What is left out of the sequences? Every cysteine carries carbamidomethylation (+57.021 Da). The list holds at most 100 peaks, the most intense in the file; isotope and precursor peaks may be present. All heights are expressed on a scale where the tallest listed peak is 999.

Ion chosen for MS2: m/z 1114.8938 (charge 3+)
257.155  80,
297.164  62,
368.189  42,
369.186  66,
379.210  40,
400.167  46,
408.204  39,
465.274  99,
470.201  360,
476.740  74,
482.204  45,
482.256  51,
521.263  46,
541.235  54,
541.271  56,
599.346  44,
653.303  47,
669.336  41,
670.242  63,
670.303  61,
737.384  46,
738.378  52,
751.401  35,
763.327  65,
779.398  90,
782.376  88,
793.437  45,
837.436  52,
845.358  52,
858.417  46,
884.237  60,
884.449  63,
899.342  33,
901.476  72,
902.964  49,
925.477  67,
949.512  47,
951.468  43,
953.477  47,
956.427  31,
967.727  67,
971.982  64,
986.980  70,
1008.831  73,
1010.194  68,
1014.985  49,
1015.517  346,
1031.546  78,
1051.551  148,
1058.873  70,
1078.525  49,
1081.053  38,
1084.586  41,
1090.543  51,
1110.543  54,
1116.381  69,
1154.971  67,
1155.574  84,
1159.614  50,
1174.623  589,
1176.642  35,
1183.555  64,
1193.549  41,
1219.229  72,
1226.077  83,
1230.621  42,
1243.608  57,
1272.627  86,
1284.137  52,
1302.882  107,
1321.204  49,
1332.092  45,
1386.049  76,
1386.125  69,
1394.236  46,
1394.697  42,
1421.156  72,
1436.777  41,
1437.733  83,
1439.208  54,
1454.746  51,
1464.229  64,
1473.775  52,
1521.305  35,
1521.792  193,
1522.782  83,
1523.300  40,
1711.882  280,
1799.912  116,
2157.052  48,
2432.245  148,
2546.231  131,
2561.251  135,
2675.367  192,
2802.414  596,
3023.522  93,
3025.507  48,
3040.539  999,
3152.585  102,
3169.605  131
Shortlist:
1. (ac)-MQPAAQLQFQNLMSPSGPSLPQPTPIHQEK, 90%
Modified residues: acetylation on the N-terminus
Formula: C147H232N40O45S2
Mass error: +1.8 ppm
Explained intensity: 29%
Bonds covered: 10 of 29
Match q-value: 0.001
Taxon: Mus musculus
Measured neutral mass: 3341.660 Da
Order taken from the database: P3-A4, Q6-L7, Q8-M13, S14-L20, P21-Q22, P23-T24, P25-I26, H27-K30
Annotation:
368.189 → int(QPAA)
470.201 → b4
541.235 → b5
541.271 → y4
751.401 → y6
782.376 → b7
949.512 → y8
1174.623 → y10
1272.627 → y23-NH3^2
1394.697 → b12-H2O
1454.746 → y13-NH3
1464.229 → y27-NH3^2
1521.305 → y28^2
1799.912 → y17
2561.251 → y23
2802.414 → b26
3023.522 → y28-H2O
3152.585 → y29-NH3
3169.605 → y29

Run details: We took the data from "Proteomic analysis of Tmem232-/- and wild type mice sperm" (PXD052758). The sample comes from Mus musculus. The proteins underwent trypsin digestion. MS/MS acquired on timsTOF Pro. Processing: isotope clusters collapsed and converted to charge 1; other peaks left as measured.